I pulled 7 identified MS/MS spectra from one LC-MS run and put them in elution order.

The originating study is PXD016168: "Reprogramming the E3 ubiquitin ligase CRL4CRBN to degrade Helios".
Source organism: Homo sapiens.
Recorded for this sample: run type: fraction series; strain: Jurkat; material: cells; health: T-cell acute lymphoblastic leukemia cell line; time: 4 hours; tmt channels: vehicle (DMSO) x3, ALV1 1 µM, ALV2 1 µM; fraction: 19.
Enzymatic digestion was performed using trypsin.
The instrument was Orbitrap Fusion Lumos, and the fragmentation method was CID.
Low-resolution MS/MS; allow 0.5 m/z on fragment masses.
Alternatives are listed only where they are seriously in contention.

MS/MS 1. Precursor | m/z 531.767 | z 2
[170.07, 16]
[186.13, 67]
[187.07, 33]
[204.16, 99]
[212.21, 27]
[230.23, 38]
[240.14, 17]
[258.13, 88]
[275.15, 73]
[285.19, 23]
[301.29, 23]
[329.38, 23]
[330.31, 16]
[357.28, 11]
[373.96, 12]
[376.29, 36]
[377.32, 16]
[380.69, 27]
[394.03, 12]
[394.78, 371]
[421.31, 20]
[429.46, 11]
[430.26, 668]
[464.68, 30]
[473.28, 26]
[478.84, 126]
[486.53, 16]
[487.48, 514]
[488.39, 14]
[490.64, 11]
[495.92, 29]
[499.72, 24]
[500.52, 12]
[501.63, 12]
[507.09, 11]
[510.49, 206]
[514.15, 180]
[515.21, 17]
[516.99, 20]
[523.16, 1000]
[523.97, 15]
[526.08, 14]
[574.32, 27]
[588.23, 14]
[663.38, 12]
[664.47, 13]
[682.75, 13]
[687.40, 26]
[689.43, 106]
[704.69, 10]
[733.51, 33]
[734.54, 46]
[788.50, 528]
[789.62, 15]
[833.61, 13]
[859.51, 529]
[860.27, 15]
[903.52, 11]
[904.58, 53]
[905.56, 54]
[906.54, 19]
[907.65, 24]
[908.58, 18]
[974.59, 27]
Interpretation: (tmt)-AEGSDVANA, very strong
Calculated mass: 1061.5192 Da
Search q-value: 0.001
Source protein: Pyruvate kinase PKM (PKM, P14618)
Location: 343-351
Measured neutral mass: 1061.519 Da
Residues whose order the peaks leave open: N8-A9
Identified fragments: p-H2O++ (523.16); b2 (430.26); b7 (859.51); b6 (788.50); b3 (487.48); b5 (689.43); y2 (204.16); y3-NH3 (258.13); y3 (275.15); y2-H2O (186.13); b4 (574.32); b1 (301.29); b6 M+1 (789.62); b3 M+1 (488.39)

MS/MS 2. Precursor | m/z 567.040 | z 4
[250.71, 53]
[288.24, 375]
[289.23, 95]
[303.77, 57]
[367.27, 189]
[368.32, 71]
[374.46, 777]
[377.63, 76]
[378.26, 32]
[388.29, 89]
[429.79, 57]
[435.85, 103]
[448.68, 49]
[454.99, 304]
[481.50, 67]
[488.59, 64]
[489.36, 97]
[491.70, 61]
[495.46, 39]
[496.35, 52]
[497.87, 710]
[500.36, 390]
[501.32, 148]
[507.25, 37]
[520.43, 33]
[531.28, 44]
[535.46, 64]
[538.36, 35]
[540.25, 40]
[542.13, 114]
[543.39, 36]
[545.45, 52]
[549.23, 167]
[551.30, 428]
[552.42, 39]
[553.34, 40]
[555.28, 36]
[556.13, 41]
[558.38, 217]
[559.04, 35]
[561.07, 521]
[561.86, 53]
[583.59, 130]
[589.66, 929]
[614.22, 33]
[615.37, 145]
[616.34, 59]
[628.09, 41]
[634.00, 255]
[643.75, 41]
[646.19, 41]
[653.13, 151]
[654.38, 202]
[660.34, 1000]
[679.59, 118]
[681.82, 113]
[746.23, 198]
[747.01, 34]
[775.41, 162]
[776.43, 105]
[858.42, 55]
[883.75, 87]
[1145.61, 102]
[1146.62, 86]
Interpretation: (tmt)-HPSK(tmt)PDPSGEC(cam)N(deam)PDLR, very strong
Calculated mass: 2264.1261 Da
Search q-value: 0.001
Source protein: Histone-binding protein RBBP4 (RBBP4, Q09028)
Location: 157-172
Measured neutral mass: 2264.131 Da
Residues whose order the peaks leave open: P2-K4, P5-D6, P7-S8, P13-D14, L15-R16
Identified fragments: b14+++ (660.34); b12+++ (589.66); b10+++ (497.87); b6++ (561.07); b3 or b11+++ (551.30); y4 (500.36); y2 (288.24); b4++ or b9+++ (454.99); y15+++ (634.00); b10++ (746.23); b1 (367.27); y6 (775.41); b8++ (653.13); y4 M+1 (501.32); y5 (615.37); y12++ (679.59); b9++ (681.82); y6 M+1 (776.43); b8+++ (435.85); y10 (1145.61); y6++ (388.29); b12++ (883.75); y10 M+1 (1146.62); y8++ (481.50); y5 M+1 (616.34); y4++ (250.71)

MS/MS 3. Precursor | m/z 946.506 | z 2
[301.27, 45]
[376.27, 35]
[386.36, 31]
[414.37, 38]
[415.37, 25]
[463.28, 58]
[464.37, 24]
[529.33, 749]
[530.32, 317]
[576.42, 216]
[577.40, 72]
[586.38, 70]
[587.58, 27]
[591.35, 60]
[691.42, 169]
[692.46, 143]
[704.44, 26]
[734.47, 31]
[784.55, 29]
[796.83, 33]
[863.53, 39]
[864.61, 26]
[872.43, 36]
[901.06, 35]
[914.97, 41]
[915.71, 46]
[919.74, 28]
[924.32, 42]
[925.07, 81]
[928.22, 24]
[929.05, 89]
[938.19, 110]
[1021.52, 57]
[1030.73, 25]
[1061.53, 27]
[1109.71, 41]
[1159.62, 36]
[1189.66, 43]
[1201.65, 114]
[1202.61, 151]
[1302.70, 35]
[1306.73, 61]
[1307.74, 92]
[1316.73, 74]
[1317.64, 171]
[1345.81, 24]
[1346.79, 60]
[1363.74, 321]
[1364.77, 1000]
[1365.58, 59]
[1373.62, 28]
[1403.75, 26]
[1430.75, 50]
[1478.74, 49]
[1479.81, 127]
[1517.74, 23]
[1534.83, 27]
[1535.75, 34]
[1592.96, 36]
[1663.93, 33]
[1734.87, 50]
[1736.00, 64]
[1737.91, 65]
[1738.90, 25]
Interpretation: (tmt)-AIN(deam)GPTSASGDDISK(tmt), very strong
Calculated mass: 1890.9940 Da
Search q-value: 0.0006
Source protein: RNA-binding protein FXR1 (FXR1, P51114)
Location: 579-593
Measured neutral mass: 1890.997 Da
Residues whose order the peaks leave open: P5-T6, A8-S9, G10-D11
Identified fragments: b3 (529.33); y12 (1363.74); b3 M+1 (530.32); y3 (576.42); y4 (691.42); b11 (1201.65); b12 (1316.73); y3 M+1 (577.40); b4 (586.38); y11 (1306.73); y12-NH3 (1346.79); y2 (463.28); y8 (1021.52); y13 (1478.74); b1 (301.27); y6 (863.53); b2 (414.37); y1 (376.27); a2 (386.36); b6 (784.55); y6 M+1 (864.61); y12-H2O (1345.81); y2 M+1 (464.37)

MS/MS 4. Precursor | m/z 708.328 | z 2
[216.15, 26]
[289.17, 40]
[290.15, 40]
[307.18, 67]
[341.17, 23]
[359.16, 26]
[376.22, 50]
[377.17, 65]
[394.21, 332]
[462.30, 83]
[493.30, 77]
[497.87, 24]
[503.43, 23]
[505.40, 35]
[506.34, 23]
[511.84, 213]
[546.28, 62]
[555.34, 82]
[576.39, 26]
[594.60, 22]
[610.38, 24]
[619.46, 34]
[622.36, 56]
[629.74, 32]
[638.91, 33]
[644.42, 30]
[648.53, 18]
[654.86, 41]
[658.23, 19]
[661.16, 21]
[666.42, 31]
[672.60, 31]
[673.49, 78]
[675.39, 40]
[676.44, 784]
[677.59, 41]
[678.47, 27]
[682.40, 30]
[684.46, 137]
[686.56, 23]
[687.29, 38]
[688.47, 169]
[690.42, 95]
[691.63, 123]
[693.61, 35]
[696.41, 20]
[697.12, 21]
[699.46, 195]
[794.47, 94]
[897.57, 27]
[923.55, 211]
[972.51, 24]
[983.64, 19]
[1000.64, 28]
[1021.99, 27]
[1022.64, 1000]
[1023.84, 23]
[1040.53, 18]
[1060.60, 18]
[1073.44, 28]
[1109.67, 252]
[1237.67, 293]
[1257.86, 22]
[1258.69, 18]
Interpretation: (tmt)-IC(cam)YQEVSQC(cam), very strong
Calculated mass: 1414.6424 Da
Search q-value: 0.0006
Source protein: DNA damage-binding protein 1 (DDB1, Q16531)
Location: 724-732
Measured neutral mass: 1414.641 Da
Residues whose order the peaks leave open: none
Identified fragments: b6 (1022.64); y3 (394.21); b8 (1237.67); b7 (1109.67); b5 (923.55); p-H2O++ (699.46); b4 (794.47); y4 (493.30); y2 (307.18); y3-NH3 (377.17); y5 (622.36); y3-H2O (376.22); y2-NH3 (290.15); y2-H2O (289.17); b3 (666.42); y8 (1073.44); b6 M+1 (1023.84); b2 (503.43)

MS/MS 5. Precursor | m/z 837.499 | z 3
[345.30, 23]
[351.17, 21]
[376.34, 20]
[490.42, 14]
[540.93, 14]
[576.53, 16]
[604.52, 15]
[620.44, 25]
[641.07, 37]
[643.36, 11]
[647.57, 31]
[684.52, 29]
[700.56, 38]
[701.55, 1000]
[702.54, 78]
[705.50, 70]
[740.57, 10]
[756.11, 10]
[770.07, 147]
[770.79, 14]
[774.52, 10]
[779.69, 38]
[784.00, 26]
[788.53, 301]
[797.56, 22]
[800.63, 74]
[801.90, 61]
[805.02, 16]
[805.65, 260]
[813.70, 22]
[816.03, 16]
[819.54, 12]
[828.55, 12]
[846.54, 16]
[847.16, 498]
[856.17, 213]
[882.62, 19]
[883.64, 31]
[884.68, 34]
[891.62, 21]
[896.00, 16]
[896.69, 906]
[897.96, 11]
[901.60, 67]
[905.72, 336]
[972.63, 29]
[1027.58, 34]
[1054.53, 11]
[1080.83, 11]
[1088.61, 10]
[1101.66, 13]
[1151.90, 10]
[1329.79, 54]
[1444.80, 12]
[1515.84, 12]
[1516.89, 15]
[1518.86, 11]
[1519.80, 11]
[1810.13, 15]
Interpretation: (tmt)-K(tmt)LIAPVAEEEATVPNNK(tmt), very strong
Calculated mass: 2509.4724 Da
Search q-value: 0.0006
Source protein: L-lactate dehydrogenase B chain (LDHB, P07195)
Location: 7-23
Measured neutral mass: 2509.475 Da
Residues whose order the peaks leave open: K1-L2, P5-V6, P14-N15
Identified fragments: y4 (701.55); b13-H2O++ (896.69); b12-H2O++ (847.16); b13++ (905.72); b11++ (805.65); b12++ (856.17); b10++ (770.07); y4 M+1 (702.54); y5 (800.63); b9++ (705.50); y6 (901.60); b2 (700.56); b8++ (641.07); b4 (884.68); y6-H2O (883.64); y7 (972.63); y4-NH3 (684.52); b3 (813.70); y1 (376.34); b13 (1810.13); y2 (490.42); y8 (1101.66); b6 (1080.83); b7 (1151.90)

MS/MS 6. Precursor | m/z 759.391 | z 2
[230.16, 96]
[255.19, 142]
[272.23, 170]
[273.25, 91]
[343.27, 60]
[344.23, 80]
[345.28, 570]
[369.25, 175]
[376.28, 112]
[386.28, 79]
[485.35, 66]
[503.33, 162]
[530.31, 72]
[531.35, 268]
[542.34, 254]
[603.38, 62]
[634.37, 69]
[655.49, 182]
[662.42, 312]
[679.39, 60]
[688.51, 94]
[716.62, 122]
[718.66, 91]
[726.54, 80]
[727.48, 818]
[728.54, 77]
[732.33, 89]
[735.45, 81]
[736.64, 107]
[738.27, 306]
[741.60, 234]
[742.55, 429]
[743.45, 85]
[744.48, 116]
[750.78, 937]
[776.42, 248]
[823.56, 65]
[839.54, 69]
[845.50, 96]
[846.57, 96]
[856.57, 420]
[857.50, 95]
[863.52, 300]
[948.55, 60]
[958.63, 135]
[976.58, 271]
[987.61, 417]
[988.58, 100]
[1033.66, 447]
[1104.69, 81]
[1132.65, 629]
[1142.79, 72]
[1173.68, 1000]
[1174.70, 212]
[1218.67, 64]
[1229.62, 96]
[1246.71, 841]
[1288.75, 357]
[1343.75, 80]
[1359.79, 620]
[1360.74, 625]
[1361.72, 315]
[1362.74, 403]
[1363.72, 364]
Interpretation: (tmt)-N(deam)WMNSLGVNPR, very strong
Calculated mass: 1516.7659 Da
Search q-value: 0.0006
Source protein: Plastin-2 (LCP1, P13796)
Location: 402-412
Measured neutral mass: 1516.767 Da
Residues whose order the peaks leave open: none
Identified fragments: y10 (1173.68); p-H2O++ (750.78); b9 (1246.71); b8 (1132.65); b1 (345.28); b7 (1033.66); y7 (742.55); y8 (856.57); y9 (987.61); b3 (662.42); b5 (863.52); b6 (976.58); b2 (531.35); y5 (542.34); b4 (776.42); y10 M+1 (1174.70); y6 (655.49); y3-NH3 (369.25); y2 (272.23); a2 (503.33); y2-NH3 (255.19); b6-H2O (958.63); y9 M+1 (988.58); b5-H2O (845.50); b9-NH3 (1229.62); y8 M+1 (857.50); y7 M+1 (743.45); a8 (1104.69); b10 (1343.75); y3 (386.28); a3 (634.37); y8-NH3 (839.54); y4 (485.35); a9 (1218.67); a6 (948.55)

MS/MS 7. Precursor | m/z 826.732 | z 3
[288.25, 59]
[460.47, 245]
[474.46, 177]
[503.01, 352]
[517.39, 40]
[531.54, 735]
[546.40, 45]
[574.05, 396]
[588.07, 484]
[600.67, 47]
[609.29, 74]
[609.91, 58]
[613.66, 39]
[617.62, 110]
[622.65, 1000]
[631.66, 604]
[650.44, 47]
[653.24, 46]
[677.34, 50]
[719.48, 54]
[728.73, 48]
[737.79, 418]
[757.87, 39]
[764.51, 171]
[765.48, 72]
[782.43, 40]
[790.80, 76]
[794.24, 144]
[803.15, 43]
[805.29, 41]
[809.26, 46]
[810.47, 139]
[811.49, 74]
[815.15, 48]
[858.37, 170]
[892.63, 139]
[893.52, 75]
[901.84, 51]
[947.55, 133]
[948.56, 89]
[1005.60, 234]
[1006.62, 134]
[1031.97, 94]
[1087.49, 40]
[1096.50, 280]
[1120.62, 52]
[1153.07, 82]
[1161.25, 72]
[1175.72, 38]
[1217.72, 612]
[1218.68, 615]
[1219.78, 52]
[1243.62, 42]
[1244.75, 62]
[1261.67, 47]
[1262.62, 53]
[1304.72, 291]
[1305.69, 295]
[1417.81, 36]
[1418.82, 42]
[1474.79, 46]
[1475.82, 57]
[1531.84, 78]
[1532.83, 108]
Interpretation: (tmt)-IFC(cam)C(cam)HGGLSPDLQSMEQ(deam)IR, strong
Calculated mass: 2477.1704 Da
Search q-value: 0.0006
Measured neutral mass: 2477.174 Da
Residues whose order the peaks leave open: I1-C3, I18-R19
Identified fragments: b9-H2O++ or a3 (622.65); b7++ (531.54); y10 (1217.72); b9++ (631.66); b8++ (588.07); b11++ or y13++ (737.79); b6++ (503.01); y11 M+1 (1305.69); y11 (1304.72); y8 (1005.60); b5++ (474.46); y6 (764.51); b13++ (858.37); b12++ (794.24); b4 (810.47); y7 or b14-H2O++ (892.63); y8 M+1 (1006.62); b5 (947.55); b16++ (1031.97); b5 M+1 (948.56); y14 (1531.84); y10++ (609.29); b4 M+1 (811.49); y6 M+1 (765.48); y2 (288.25); y9 (1120.62); y5 (677.34); b3 (650.44); b9 (1261.67); y13 (1474.79); y4 (546.40); b9-H2O (1243.62); y12 (1417.81)